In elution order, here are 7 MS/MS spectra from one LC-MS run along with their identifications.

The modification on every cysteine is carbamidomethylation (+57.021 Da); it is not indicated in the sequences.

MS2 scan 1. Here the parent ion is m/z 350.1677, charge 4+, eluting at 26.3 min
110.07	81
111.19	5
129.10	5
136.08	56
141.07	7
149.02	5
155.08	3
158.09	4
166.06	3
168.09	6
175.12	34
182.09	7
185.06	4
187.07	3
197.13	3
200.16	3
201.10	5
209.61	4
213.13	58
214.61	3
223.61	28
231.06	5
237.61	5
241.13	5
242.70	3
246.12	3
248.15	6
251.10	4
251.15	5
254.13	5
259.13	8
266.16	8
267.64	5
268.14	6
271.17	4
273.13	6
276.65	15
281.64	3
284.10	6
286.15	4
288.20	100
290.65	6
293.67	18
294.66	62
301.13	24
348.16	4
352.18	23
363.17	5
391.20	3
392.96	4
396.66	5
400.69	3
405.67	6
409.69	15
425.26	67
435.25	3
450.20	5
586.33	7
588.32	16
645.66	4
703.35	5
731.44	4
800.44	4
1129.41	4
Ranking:
1) HKNEADDYHLR | 0.98
Mass error: -4.8 ppm
Neutral mass: 1396.642 Da
Assigned peaks: 110.07 -> immonium H | 136.08 -> immonium Y | 158.09 -> y1-NH3 | 175.12 -> y1 | 182.09 -> b3-NH3²⁺ | 187.07 -> int. AD | 213.13 -> y3²⁺ | 231.06 -> int. DD | 246.12 -> b4-H2O²⁺ | 248.15 -> b2-H2O | 251.15 -> int. HL | 266.16 -> b2 | 271.17 -> y2-NH3 | 273.13 -> int. YH-CO | 281.64 -> b5-H2O²⁺ | 286.15 -> y4-NH3²⁺ | 288.20 -> y2 | 290.65 -> b5²⁺ | 294.66 -> y4²⁺ | 301.13 -> int. YH | 348.16 -> b6²⁺ | 352.18 -> y5²⁺ | 363.17 -> b3-NH3 | 396.66 -> b7-H2O²⁺ | 400.69 -> y6-H2O²⁺ | 405.67 -> b7²⁺ | 409.69 -> y6²⁺ | 425.26 -> y3 | 588.32 -> y4 | 703.35 -> y5

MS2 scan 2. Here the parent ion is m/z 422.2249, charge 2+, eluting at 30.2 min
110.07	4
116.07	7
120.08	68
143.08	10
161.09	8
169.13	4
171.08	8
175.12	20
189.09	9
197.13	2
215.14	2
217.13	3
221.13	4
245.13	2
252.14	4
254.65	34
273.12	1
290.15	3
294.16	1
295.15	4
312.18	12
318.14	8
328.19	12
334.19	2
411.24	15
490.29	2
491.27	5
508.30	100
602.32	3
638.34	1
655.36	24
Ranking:
1) STFPVHR | 0.99
Mass error: -5.5 ppm
Neutral mass: 842.435 Da
Assigned peaks: 110.07 -> immonium H | 120.08 -> immonium F | 161.09 -> a2 | 169.13 -> int. PV-CO | 171.08 -> b2-H2O | 175.12 -> y1 | 189.09 -> b2 | 197.13 -> int. PV | 217.13 -> int. FP-CO | 245.13 -> int. FP | 254.65 -> y4²⁺ | 294.16 -> y2-H2O | 295.15 -> y2-NH3 | 312.18 -> y2 | 318.14 -> b3-H2O | 328.19 -> y5²⁺ | 334.19 -> int. PVH | 411.24 -> y3 | 490.29 -> y4-H2O | 491.27 -> y4-NH3 | 508.30 -> y4 | 638.34 -> y5-NH3 | 655.36 -> y5

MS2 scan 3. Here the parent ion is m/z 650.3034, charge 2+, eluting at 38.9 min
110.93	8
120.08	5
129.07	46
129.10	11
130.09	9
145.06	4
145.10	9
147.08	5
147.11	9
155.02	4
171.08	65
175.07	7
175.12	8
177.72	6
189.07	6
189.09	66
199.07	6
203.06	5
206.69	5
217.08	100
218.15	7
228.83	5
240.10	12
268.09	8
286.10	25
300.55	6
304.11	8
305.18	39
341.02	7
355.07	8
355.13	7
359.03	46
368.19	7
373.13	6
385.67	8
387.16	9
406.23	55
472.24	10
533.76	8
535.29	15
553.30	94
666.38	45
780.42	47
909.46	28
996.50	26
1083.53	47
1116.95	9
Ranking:
1) TDSSENIFTSAK | 0.99
Mass error: -5.2 ppm
Neutral mass: 1298.592 Da
Assigned peaks: 120.08 -> immonium F | 129.10 -> y1-H2O | 130.09 -> y1-NH3 | 147.08 -> int. SS-CO | 147.11 -> y1 | 175.07 -> int. SS | 189.09 -> a2 | 199.07 -> b2-H2O | 203.06 -> int. DS | 217.08 -> b2 | 218.15 -> y2 | 286.10 -> b3-H2O | 304.11 -> b3 | 305.18 -> y3 | 373.13 -> b4-H2O | 406.23 -> y4 | 535.29 -> y5-H2O | 553.30 -> y5 | 666.38 -> y6 | 780.42 -> y7 | 909.46 -> y8 | 996.50 -> y9 | 1083.53 -> y10

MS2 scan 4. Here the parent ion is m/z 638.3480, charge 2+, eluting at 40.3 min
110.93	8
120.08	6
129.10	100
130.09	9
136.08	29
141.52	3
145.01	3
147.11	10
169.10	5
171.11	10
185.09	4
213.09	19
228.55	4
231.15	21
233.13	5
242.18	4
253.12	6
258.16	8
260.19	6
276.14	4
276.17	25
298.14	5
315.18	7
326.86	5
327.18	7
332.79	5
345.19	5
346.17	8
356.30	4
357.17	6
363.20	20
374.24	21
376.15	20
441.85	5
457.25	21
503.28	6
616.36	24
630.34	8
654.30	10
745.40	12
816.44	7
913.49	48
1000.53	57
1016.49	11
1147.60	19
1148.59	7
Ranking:
1) KFSPAEIENIK | 0.99
Mass error: -4.4 ppm
Neutral mass: 1274.681 Da
Assigned peaks: 120.08 -> immonium F | 129.10 -> y1-H2O | 130.09 -> y1-NH3 | 147.11 -> y1 | 169.10 -> int. PA | 185.09 -> int. SP | 242.18 -> y2-H2O | 258.16 -> b2-H2O | 260.19 -> y2 | 276.17 -> b2 | 298.14 -> int. PAE | 345.19 -> b3-H2O | 346.17 -> b3-NH3 | 357.17 -> int. IEN | 363.20 -> b3 | 374.24 -> y3 | 457.25 -> y8²⁺ | 503.28 -> y4 | 616.36 -> y5 | 654.30 -> int. PAEIEN | 745.40 -> y6 | 816.44 -> y7 | 913.49 -> y8 | 1000.53 -> y9 | 1016.49 -> b9 | 1147.60 -> y10

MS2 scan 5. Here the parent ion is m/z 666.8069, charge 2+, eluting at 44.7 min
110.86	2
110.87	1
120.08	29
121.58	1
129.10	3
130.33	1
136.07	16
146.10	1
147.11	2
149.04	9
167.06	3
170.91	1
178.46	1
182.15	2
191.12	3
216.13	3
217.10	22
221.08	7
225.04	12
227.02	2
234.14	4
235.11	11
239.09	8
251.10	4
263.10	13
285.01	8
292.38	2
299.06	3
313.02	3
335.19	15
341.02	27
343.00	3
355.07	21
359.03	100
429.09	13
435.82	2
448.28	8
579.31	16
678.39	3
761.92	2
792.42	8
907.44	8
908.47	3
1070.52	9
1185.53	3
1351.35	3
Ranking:
1) FDYDNVMLTSK | 0.99
Mass error: -5.6 ppm
Neutral mass: 1331.599 Da
Assigned peaks: 120.08 -> immonium F | 129.10 -> y1-H2O | 136.07 -> immonium Y | 147.11 -> y1 | 216.13 -> y2-H2O | 234.14 -> y2 | 235.11 -> a2 | 263.10 -> b2 | 335.19 -> y3 | 448.28 -> y4 | 579.31 -> y5 | 678.39 -> y6 | 792.42 -> y7 | 907.44 -> y8 | 1070.52 -> y9 | 1185.53 -> y10

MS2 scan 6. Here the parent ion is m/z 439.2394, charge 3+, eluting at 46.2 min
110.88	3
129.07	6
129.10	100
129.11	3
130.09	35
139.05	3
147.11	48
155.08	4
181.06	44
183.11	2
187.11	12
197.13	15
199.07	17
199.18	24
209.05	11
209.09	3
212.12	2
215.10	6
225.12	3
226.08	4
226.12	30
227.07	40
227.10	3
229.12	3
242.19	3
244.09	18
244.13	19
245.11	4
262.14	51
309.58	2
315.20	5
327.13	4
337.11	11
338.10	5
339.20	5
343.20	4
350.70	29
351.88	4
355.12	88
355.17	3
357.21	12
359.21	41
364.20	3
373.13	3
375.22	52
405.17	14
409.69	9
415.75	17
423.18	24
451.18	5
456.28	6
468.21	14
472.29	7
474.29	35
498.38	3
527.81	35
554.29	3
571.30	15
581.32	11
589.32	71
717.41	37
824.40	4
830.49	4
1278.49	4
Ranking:
1) EDQLIKDVLDK | 0.99
Mass error: -5.1 ppm
Neutral mass: 1314.696 Da
Assigned peaks: 129.10 -> y1-H2O | 130.09 -> y1-NH3 | 147.11 -> y1 | 187.11 -> int. DV-CO | 215.10 -> int. DV | 227.07 -> b2-H2O | 229.12 -> int. LD | 242.19 -> int. IK | 244.09 -> int. DQ | 244.13 -> y2-H2O | 245.11 -> y2-NH3 | 262.14 -> y2 | 343.20 -> int. KDV | 350.70 -> y6-NH3²⁺ | 355.12 -> b3-H2O | 357.21 -> y3-H2O | 359.21 -> y6²⁺ | 373.13 -> b3 | 375.22 -> y3 | 415.75 -> y7²⁺ | 456.28 -> y4-H2O | 468.21 -> b4-H2O | 472.29 -> y8²⁺ | 474.29 -> y4 | 527.81 -> y9-NH3²⁺ | 571.30 -> y5-H2O | 589.32 -> y5 | 717.41 -> y6 | 824.40 -> b7-H2O | 830.49 -> y7

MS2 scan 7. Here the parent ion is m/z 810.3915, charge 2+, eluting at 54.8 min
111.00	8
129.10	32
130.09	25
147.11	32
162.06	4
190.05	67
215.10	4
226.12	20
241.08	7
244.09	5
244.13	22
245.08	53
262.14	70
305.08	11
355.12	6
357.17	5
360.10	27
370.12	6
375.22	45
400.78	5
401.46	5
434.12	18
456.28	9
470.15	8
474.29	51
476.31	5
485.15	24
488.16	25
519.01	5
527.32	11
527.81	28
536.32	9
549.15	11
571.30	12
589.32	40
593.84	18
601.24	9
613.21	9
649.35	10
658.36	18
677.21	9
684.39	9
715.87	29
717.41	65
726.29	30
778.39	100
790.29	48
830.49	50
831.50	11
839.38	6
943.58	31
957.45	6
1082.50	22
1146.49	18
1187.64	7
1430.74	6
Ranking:
1) [Acetyl]-M[Oxidation]DEDQLIKDVLDK | 0.99
Mass error: -4.7 ppm
Neutral mass: 1618.768 Da
Assigned peaks: 129.10 -> y1-H2O | 130.09 -> y1-NH3 | 147.11 -> y1 | 162.06 -> a1 | 190.05 -> b1 | 215.10 -> int. DV | 241.08 -> b2-CH4SO | 244.09 -> int. DQ | 244.13 -> y2-H2O | 245.08 -> int. DE | 262.14 -> y2 | 305.08 -> b2 | 360.10 -> int. DED | 370.12 -> b3-CH4SO | 375.22 -> y3 | 434.12 -> b3 | 456.28 -> y4-H2O | 474.29 -> y4 | 485.15 -> b4-CH4SO | 488.16 -> int. DEDQ | 527.32 -> y9-H2O²⁺ | 527.81 -> y9-NH3²⁺ | 536.32 -> y9²⁺ | 549.15 -> b4 | 571.30 -> y5-H2O | 589.32 -> y5 | 593.84 -> y10²⁺ | 613.21 -> b5-CH4SO | 649.35 -> y11-H2O²⁺ | 658.36 -> y11²⁺ | 677.21 -> b5 | 715.87 -> y12²⁺ | 717.41 -> y6 | 726.29 -> b6-CH4SO | 778.39 -> precursor-CH4SO²⁺ | 790.29 -> b6 | 830.49 -> y7 | 943.58 -> y8 | 1082.50 -> b9-CH4SO | 1146.49 -> b9 | 1430.74 -> y12

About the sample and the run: In terms of species, the sample is from Homo sapiens. How were the ions fragmented? By HCD.